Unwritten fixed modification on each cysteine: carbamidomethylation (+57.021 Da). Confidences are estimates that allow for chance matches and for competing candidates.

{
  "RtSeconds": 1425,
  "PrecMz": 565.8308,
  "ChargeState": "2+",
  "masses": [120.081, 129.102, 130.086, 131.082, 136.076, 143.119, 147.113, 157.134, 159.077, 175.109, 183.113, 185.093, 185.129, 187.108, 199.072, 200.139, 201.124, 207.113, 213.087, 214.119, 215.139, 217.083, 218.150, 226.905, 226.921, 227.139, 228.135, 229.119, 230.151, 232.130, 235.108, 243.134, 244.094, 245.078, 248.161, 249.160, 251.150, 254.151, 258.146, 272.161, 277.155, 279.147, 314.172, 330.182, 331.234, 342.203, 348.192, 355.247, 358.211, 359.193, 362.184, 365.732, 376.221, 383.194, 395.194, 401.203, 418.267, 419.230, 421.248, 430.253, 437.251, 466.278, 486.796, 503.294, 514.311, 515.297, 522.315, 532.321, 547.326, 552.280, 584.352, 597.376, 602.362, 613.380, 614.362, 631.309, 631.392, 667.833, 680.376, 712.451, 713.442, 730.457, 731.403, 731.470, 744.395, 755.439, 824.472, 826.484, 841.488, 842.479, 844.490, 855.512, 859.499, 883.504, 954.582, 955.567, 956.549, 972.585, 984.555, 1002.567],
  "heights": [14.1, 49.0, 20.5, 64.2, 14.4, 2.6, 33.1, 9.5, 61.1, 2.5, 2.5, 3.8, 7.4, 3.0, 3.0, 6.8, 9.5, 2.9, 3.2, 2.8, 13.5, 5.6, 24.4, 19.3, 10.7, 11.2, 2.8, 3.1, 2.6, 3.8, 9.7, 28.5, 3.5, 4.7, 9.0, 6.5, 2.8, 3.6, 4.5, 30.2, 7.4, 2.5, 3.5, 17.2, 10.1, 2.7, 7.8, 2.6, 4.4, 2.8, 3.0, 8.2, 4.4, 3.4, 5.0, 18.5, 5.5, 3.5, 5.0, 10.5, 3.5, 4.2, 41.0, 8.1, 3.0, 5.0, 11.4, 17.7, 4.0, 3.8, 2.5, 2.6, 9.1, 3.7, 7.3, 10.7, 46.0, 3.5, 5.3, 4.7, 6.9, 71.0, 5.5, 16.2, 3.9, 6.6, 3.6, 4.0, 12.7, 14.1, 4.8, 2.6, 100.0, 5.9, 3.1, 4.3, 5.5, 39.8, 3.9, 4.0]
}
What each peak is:
859.499 → y7
730.457 → y6
131.082 → a2
159.077 → b2
129.102 → y1-H2O
631.392 → y5
486.796 → y8(2+)
972.585 → y8
147.113 → y1
272.161 → b3
243.134 → int LE
130.086 → y1-NH3
401.203 → b4
532.321 → y4
842.479 → y7-NH3
215.139 → int LE-CO
841.488 → y7-H2O
522.315 → y9(2+)
430.253 → y7(2+)
157.134 → int AL-CO
201.124 → int EV-CO
248.161 → y2
365.732 → y6(2+)
185.129 → int AL
614.362 → y5-NH3
755.439 → b7
883.504 → b8
956.549 → a9
515.297 → y4-NH3
421.248 → y7-H2O(2+)
712.451 → y6-H2O
358.211 → y3-H2O
376.221 → y3
955.567 → y8-NH3
984.555 → b9
613.380 → y5-H2O
254.151 → b3-H2O
314.172 → int ALE
383.194 → b4-H2O
229.119 → int EV
954.582 → y8-H2O
514.311 → y4-H2O
359.193 → y3-NH3
342.203 → int LEV
355.247 → int VVR
230.151 → y2-H2O
Shortlist:
- SALEVVRQTK: near certain, 99%
Formula: C48H87N15O16
Intensity explained: 70%
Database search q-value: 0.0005
Neutral mass: 1129.647 Da

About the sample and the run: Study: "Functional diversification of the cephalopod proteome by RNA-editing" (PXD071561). The sample derives from Doryteuthis pealeii. Peptides were generated by digestion with trypsin. For these measurements the instrument was Orbitrap Exploris 480 and fragmentation was done by HCD.